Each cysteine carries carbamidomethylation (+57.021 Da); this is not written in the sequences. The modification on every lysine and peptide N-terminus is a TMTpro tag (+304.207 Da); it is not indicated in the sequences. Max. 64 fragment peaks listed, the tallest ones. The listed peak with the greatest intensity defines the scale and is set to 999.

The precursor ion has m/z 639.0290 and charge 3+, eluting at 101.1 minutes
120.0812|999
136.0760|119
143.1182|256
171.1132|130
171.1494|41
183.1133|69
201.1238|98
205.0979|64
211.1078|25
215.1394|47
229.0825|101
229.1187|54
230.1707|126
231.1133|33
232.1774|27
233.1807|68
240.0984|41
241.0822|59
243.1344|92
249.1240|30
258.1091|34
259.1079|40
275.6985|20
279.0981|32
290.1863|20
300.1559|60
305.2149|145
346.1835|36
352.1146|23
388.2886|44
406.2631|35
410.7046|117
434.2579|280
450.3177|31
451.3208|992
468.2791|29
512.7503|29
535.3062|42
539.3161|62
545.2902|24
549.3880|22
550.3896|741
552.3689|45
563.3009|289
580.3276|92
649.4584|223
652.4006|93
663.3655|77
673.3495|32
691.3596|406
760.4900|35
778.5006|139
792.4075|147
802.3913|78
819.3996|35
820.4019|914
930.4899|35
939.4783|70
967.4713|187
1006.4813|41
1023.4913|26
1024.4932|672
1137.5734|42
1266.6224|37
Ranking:
1) EEQEFGIEVVK: 99%
Formula: C74[13C]14H141N15[15N]4O27
Theoretical neutral mass: 1914.0595 Da
Backbone bonds with an ion: 10 of 10
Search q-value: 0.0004
Protein's organism: Rattus norvegicus
Annotated peaks: 120.0812 is imm. F, 143.1182 is GI-CO internal, 171.1132 is GI internal, 201.1238 is EV-CO internal, 205.0979 is FG internal, 211.1078 is EV-H2O internal, 215.1394 is IE-CO internal, 229.1187 is EV internal, 240.0984 is EQ-H2O internal, 243.1344 is IE internal, 258.1091 is EQ internal, 275.6985 is y2 2+, 300.1559 is GIE internal, 305.2149 is tag ion, 406.2631 is a1, 434.2579 is b1, 451.3208 is y1, 535.3062 is a2, 545.2902 is b2-H2O, 550.3896 is y2, 563.3009 is b2, 649.4584 is y3, 663.3655 is a3, 673.3495 is b3-H2O, 691.3596 is b3, 760.4900 is y4-H2O, 778.5006 is y4, 792.4075 is a4, 802.3913 is b4-H2O, 820.4019 is b4, 939.4783 is a5, 967.4713 is b5, 1006.4813 is b6-H2O, 1024.4932 is b6, 1137.5734 is b7, 1266.6224 is b8

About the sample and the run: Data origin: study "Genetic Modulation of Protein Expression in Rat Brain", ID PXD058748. The specimen is from Rattus norvegicus. The sample: material: whole brain. Proteins were proteolysed with trypsin. Data were collected with HCD fragmentation on Orbitrap Fusion.